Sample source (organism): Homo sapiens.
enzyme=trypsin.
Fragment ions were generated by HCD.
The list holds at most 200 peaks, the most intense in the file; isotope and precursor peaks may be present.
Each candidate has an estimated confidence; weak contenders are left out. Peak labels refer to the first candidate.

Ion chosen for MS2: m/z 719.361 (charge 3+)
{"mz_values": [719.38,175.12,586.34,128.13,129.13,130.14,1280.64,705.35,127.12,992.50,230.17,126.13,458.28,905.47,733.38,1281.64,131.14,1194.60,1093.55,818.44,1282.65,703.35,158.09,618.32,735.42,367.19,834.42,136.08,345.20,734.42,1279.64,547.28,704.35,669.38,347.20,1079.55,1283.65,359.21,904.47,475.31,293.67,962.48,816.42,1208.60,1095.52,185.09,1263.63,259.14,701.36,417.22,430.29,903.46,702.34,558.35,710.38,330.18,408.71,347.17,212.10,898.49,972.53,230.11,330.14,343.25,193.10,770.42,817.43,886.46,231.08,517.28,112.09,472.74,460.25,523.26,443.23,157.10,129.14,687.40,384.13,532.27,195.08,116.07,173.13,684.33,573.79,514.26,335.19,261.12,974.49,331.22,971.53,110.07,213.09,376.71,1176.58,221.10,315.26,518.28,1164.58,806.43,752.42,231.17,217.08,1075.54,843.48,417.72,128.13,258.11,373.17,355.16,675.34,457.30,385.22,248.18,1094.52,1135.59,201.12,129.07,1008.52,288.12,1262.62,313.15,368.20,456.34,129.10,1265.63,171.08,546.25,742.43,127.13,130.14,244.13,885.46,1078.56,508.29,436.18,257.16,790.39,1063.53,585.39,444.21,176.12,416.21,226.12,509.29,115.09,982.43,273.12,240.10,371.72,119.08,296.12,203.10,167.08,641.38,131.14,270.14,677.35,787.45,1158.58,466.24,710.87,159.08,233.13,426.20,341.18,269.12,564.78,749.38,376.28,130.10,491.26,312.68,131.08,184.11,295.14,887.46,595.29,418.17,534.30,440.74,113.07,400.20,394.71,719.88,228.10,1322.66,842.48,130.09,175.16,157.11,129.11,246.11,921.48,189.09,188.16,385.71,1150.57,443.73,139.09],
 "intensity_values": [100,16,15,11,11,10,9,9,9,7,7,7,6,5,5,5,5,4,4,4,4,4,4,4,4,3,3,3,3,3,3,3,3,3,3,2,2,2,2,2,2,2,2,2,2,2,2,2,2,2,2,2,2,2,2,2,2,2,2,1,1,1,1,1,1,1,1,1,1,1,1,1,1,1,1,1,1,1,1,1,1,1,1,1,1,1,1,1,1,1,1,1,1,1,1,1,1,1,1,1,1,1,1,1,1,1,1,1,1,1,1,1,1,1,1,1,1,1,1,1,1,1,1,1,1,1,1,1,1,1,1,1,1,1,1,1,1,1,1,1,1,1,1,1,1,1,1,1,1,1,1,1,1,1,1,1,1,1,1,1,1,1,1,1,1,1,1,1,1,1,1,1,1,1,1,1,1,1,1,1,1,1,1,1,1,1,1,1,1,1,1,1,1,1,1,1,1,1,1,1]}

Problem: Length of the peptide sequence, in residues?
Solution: 18 residues.

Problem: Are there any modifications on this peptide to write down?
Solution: Yes. To be listed: a TMT 6/10/11-plex tag on the N-terminus and oxidation on M4.

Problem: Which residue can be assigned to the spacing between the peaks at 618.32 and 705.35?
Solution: A gap of 87.03 fits serine (S), residue mass 87.03.

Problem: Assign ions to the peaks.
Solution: 112.09 is immonium R-NH3 | 126.13 is reporter | 127.12 is reporter | 127.13 is reporter | 128.13 is reporter | 128.13 is reporter | 129.11 is immonium R | 129.13 is reporter | 129.14 is reporter | 130.14 is reporter | 130.14 is reporter | 131.08 is int SA-CO | 131.14 is reporter | 131.14 is reporter | 157.11 is y1-H2O | 158.09 is y1-NH3 | 159.08 is int SA | 171.08 is int TS-H2O | 173.13 is int SL-CO | 175.12 is y1 | 176.12 is y1 M+1 | 185.09 is int TT-H2O | 189.09 is int TS | 201.12 is int SL | 203.10 is int TT | 212.10 is int TQ-H2O | 228.10 is int SAS-H2O | 230.11 is int TQ | 230.17 is tag ion | 231.17 is tag ion M+1 | 246.11 is int SAS | 273.12 is y2-NH3 | 330.14 is y3-NH3 | 345.20 is b1 | 347.17 is y3 | 373.17 is int SLGD | 430.29 is a2 | 443.23 is y4-NH3 | 458.28 is b2 | 460.25 is y4 | 547.28 is y5 | 558.35 is a3 | 586.34 is b3 | 618.32 is y6 | 669.38 is b4-CH4SO | 703.35 is y14-H2O^2 | 705.35 is y7 | 733.38 is b4 | 770.42 is b5-CH4SO | 806.43 is a5 | 818.44 is y8 | 834.42 is b5 | 898.49 is b6-CH4SO | 905.47 is y9 | 962.48 is b6 | 974.49 is y10-H2O | 992.50 is y10 | 1063.53 is b7 | 1075.54 is y11-H2O | 1093.55 is y11 | 1164.58 is b8 | 1176.58 is y12-H2O | 1194.60 is y12 | 1322.66 is y13

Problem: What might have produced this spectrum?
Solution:
- [+229.1629]-DIQM[+15.9949]TQTTSSLSASLGDR	near certain